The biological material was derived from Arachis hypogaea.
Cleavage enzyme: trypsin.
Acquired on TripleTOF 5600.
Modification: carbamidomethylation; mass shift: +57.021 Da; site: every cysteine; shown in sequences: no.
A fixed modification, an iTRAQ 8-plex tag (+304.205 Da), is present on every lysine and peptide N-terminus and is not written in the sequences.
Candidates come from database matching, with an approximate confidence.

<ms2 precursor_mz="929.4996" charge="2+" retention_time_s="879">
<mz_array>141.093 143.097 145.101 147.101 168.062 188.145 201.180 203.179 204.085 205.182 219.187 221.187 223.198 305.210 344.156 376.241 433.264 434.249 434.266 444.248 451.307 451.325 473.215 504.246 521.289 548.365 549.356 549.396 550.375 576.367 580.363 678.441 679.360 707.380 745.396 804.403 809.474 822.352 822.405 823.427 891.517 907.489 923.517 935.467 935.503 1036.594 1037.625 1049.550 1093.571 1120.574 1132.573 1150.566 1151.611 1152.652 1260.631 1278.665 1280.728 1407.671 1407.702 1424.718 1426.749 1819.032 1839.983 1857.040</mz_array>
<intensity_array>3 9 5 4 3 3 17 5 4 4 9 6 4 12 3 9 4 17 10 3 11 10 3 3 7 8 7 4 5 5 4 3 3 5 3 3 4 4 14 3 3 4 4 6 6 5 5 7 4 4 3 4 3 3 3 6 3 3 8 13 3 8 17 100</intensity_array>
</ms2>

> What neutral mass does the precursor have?
That works out to 1856.985 Da: (m/z − 1.00728) × 2.

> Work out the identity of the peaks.
344.156 internal-NTQ, 434.249 b1, 451.325 y1, 521.289 b2, 580.363 y2, 679.360 a3, 707.380 b3, 809.474 y4, 822.405 b4, 907.489 a5, 923.517 y5, 935.467 b5, 1036.594 y6, 1132.573 b7-H2O, 1150.566 b7, 1151.611 y7, 1260.631 b8-H2O, 1407.671 b9, 1407.702 y9-NH3, 1424.718 y9

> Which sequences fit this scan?
ESWDLNTQEK (99%)

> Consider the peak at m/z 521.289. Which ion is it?
Identity of m/z 521.289: b2 - the first 2 residues (ES), charge 1+.

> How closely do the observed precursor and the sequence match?
The m/z calculates to 929.4938, so the error is +6.3 ppm.

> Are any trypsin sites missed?
Count: 0.